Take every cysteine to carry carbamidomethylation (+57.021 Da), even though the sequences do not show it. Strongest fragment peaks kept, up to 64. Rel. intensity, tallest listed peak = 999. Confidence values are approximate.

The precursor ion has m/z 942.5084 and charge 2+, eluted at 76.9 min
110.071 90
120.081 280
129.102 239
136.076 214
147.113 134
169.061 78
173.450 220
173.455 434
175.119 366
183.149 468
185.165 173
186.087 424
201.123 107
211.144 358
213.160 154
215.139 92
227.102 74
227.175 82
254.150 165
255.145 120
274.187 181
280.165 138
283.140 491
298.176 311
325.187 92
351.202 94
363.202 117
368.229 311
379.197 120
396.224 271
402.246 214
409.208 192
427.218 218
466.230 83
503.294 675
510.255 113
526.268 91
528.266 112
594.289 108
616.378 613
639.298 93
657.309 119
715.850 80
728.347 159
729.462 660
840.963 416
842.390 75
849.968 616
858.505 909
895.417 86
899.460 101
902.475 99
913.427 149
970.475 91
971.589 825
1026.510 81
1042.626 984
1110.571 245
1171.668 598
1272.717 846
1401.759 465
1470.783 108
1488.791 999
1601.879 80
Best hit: ANPLSETEALEIITQVR (prob. 99%)
Mods: none; Elemental formula: C81H138N22O29; Matched intensity: 79%; Bond coverage: 15 of 16; Protein's organism: Sulfurospirillum multivorans
Explained peaks:
175.119: y1+ +R
274.187: y2+ +V
402.246: y3+ +Q
503.294: y4+ +T
616.378: y5+ +I
729.462: y6+ +I
858.505: y7+ +E
971.589: y8+ +L
1042.626: y9+ +A
1171.668: y10+ +E
1272.717: y11+ +T
1401.759: y12+ +E
1488.791: y13+ +S
1601.879: y14+ +L
849.968: y15++ +P
186.087: b2+ +AN
283.140: b3+ +P
396.224: b4+ +L
842.390: b8+
913.427: b9+ +A
1026.510: b10+ +L
1470.783: y13-H2O+
840.963: y15-H2O++
169.061: b2-NH3+
379.197: b4-NH3+
466.230: b5-NH3+
594.289: b6-H2O+
895.417: b9-H2O+
255.145: a3+
368.229: a4+
183.149: internal-PL-CO
201.123: internal-LS
211.144: internal-PL
215.139: internal-IT
227.175: internal-II
280.165: internal-PLS-H2O
298.176: internal-PLS
325.187: internal-NPL
427.218: internal-PLSE
528.266: internal-PLSET
657.309: internal-PLSETE

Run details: The study's record names Sulfurospirillum multivorans and Sulfurospirillum cavolei NBRC 109482. Proteolysis: trypsin. Instrument: Orbitrap Fusion; fragmentation: HCD.